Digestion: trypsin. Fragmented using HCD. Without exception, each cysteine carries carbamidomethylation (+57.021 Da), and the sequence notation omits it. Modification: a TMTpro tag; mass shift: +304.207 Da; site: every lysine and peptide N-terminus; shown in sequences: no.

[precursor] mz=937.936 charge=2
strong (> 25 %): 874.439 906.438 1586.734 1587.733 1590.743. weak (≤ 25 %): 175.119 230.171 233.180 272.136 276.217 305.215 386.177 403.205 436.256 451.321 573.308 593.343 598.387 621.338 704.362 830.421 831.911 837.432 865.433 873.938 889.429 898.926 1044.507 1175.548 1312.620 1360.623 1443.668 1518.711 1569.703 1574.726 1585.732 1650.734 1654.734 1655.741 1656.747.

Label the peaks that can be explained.
ion	m/z
y1 +R	175.119
y3 +NN	403.205
y5 +GI	573.308
y6 +M	704.362
y9 +GGA	889.429
b1 +M	436.256
b3 +GQ	621.338
b13	1586.734
y2-17	272.136
y3-17	386.177
b13-17	1569.703
a3	593.343
cleaved tag	305.215
b13+i	1587.733

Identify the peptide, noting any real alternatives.
* MGQM(ox)AM(ox)GGAMGINNR (prob. 98%)

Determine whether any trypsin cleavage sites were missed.
Zero missed sites.